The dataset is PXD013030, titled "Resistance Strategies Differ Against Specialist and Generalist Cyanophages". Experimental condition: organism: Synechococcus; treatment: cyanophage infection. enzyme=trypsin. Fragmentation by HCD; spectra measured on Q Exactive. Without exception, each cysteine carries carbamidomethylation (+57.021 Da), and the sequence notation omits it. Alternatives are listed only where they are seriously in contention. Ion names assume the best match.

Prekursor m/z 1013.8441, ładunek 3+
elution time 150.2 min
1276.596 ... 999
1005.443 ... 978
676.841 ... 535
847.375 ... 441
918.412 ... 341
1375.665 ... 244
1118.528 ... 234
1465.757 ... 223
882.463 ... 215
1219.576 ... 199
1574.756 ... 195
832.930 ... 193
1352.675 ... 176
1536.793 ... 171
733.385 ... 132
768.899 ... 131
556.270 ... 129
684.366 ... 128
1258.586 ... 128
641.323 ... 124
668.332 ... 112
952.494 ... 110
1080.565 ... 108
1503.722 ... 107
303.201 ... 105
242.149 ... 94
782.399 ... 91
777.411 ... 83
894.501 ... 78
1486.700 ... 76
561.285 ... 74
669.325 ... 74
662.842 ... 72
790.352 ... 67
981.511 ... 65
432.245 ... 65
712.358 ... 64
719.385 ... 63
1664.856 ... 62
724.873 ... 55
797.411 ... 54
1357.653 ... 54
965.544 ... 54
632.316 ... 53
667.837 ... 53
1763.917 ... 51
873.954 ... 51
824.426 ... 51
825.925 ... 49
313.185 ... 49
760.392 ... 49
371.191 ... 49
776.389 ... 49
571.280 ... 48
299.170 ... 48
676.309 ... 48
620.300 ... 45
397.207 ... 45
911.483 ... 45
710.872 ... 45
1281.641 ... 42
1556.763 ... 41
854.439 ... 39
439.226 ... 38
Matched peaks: 303.201 = y3 +VGK, 432.245 = y4 +E, 561.285 = y5 +E, 676.309 = y6 +D, 790.352 = y7 +N, 847.375 = y8 +G, 918.412 = y9 +A, 1005.443 = y10 +S, 1118.528 = y11 +I, 1219.576 = y12 +T, 1276.596 = y13 +G, 1375.665 = y14 +V, 1503.722 = y15 +Q, 1574.756 = y16 +A, 242.149 = b2 +IQ, 371.191 = b3 +E, 556.270 = b5 +NA, 684.366 = b6 +K, 894.501 = b8 +PI, 965.544 = b9 +A, 1080.565 = b10 +D, 1281.641 = b12 +SN, 641.323 = b12^2, 1352.675 = b13 +A, 676.841 = b13^2, 1465.757 = b14 +I, 733.385 = b14^2, 1536.793 = b15 +A, 768.899 = b15^2, 1664.856 = b16 +Q, 832.930 = b16^2, 1763.917 = b17 +V, 882.463 = b17^2, 1258.586 = y13-H2O, 1357.653 = y14-H2O, 1486.700 = y15-NH3, 632.316 = b12-H2O^2, 667.837 = b13-H2O^2, 668.332 = b13-NH3^2, 724.873 = b14-NH3^2, 760.392 = b15-NH3^2, 873.954 = b17-NH3^2, 952.494 = b19-H2O^2, 299.170 = int NAI, 313.185 = int IAQ, 397.207 = int PIAD
Hits:
1. IQENAKPIADSNAIAQVGTISAGNDEEVGK 99%
Calculated mass: 3038.5156 Da | Precursor error: -1.7 ppm | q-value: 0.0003 | Precursor neutral mass: 3038.510 Da | Order not shown by the fragments: I1-Q2, N4-A5, P7-I8, S11-N12, V28-K30